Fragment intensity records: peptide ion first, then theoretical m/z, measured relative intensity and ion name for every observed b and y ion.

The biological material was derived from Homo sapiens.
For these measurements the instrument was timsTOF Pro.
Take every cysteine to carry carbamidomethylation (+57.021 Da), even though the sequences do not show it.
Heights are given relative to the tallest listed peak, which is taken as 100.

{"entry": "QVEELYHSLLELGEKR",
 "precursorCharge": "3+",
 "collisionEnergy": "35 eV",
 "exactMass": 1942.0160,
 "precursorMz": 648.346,
 "peaks": {"245.143": [100, "y4(2+)"], "432.257": [4, "y3"], "489.278": [15, "y4"], "522.806": [42, "y9(2+)"], "591.336": [62, "y10(2+)"], "602.362": [28, "y5"], "672.867": [52, "y11(2+)"], "731.405": [22, "y6"], "793.930": [29, "y13(2+)"], "844.489": [27, "y7"], "858.452": [53, "y14(2+)"], "907.986": [28, "y15(2+)"], "957.573": [26, "y8"], "1044.605": [39, "y9"], "1181.664": [23, "y10"]}}

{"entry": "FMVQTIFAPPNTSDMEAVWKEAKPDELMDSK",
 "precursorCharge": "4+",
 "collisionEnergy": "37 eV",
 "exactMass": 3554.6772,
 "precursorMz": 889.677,
 "peaks": {"378.185": [42, "b3"], "480.212": [38, "y4"], "506.243": [26, "b4"], "531.760": [31, "y9(2+)"], "607.291": [35, "b5"], "695.848": [100, "y12(2+)"], "720.375": [62, "b6"], "838.422": [74, "y14(2+)"], "934.419": [24, "y8"], "938.480": [28, "b8"], "1003.982": [37, "y17(2+)"], "1261.083": [89, "y22(2+)"], "1262.593": [39, "y11"], "1309.609": [47, "y23(2+)"]}}

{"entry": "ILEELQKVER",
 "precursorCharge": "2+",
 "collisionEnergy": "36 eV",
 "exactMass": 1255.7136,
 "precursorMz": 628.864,
 "peaks": {"356.218": [47, "b3"], "403.230": [69, "y3"], "485.261": [100, "b4"], "598.345": [81, "b5"], "659.383": [53, "y5"], "772.468": [73, "y6"], "901.510": [41, "y7"], "1030.553": [87, "y8"], "1143.637": [52, "y9"]}}

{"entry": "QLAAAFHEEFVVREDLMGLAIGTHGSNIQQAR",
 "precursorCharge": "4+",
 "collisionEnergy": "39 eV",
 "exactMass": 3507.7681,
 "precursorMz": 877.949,
 "peaks": {"313.187": [47, "b3"], "384.224": [16, "b4"], "455.261": [59, "b5"], "505.760": [100, "y9(2+)"], "584.794": [74, "y11(2+)"], "641.337": [47, "y12(2+)"], "761.908": [57, "y15(2+)"], "814.415": [46, "b14(2+)"], "816.432": [63, "y7"], "871.928": [39, "b15(2+)"], "873.454": [61, "y8"], "941.484": [23, "y18(2+)"], "1010.513": [34, "y9"], "1111.560": [39, "y10"], "1114.562": [92, "b20(2+)"], "1168.582": [50, "y11"]}}

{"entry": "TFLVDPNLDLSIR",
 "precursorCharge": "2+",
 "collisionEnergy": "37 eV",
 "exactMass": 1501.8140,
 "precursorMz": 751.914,
 "peaks": {"249.123": [82, "b2"], "362.207": [84, "b3"], "461.276": [44, "b4"], "488.319": [46, "y4"], "576.303": [24, "b5"], "603.346": [69, "y5"], "716.430": [27, "y6"], "830.473": [33, "y7"], "927.526": [100, "y8"], "1042.553": [67, "y9"], "1141.621": [54, "y10"], "1254.705": [21, "y11"]}}